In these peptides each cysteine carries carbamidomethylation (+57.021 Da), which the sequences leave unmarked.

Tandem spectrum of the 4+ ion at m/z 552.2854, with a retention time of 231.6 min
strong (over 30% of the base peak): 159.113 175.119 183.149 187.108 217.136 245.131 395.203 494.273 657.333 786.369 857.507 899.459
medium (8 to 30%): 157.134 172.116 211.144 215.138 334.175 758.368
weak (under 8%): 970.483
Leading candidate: SVFPIISYSGNAALEYVGYR [0.90]
Calculated monoisotopic mass: 2205.1106 Da
Precursor error: +0.8 ppm
Explained intensity: 67%
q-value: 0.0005
Protein: DNA-directed RNA polymerase subunit beta (rpoB, Q88QP2)
Precursor neutral mass: 2205.112 Da
Residues the ladder does not order: S1-V2, P4-A13, G18-Y19
Annotation:
| m/z | ion |
|---|---|
| 395.203 | y3 |
| 657.333 | y5 |
| 159.113 | a2 |
| 899.459 | y7 |
| 786.369 | y6 |
| 494.273 | y4 |
| 175.119 | y1 |
| 183.149 | internal-PI-28 |
| 187.108 | b2 |
| 211.144 | internal-PI |
| 334.175 | b3 |

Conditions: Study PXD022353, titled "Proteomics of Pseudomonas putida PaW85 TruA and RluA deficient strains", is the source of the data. Species sampled: Pseudomonas putida KT2440. Sample details: strain: PaW85 (KT2440 isogenic); material: whole cells; genotype: rluA deletion; medium: M9 glucose + casamino acids; time: mid-log phase. Protease: trypsin. Acquired on LTQ Orbitrap XL.